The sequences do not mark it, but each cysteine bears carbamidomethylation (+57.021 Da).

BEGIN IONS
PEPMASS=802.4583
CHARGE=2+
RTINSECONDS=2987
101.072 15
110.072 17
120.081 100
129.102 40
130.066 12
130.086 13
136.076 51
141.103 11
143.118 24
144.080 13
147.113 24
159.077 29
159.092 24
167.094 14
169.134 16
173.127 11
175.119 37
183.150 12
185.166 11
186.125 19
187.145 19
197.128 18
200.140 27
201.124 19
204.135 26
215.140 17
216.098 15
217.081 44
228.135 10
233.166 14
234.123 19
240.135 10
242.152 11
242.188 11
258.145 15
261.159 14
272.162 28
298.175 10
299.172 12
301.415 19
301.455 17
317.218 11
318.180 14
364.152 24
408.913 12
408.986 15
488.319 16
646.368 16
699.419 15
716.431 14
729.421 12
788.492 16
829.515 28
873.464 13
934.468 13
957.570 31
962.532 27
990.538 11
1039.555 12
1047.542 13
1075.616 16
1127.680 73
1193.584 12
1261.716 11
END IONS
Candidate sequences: {"SEFIGLQLLDVLTR": "99%"}
Elemental formula: C73H122N18O22 | Calculated mass: 1602.8981 Da | Error: +2.5 ppm | Backbone bonds with an ion: 8 of 13 | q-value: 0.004 | Source protein: GBD/FH3 domain-containing protein (A0A5F5PK75) | Location: 219-232 | Species: Equus caballus | Residues the ladder does not order: S1-E2, G5-L6, L9-D10, V11-T13
Labelled peaks: imm. Q (101.07), imm. F (120.08), y1 (175.12), b2 (217.08), int GLQ (299.17), int FIG (318.18), b3 (364.15), y4 (488.32), y6 (716.43), y7 (829.52), y8 (957.57), y10 (1127.68)

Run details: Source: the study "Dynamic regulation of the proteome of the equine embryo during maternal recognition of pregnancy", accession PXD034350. Sample origin: Equus caballus. Experimental condition: material: embryo (conceptus). Peptides were generated by digestion with trypsin. Mass spectrometer: Q Exactive HF. Fragmentation method: HCD.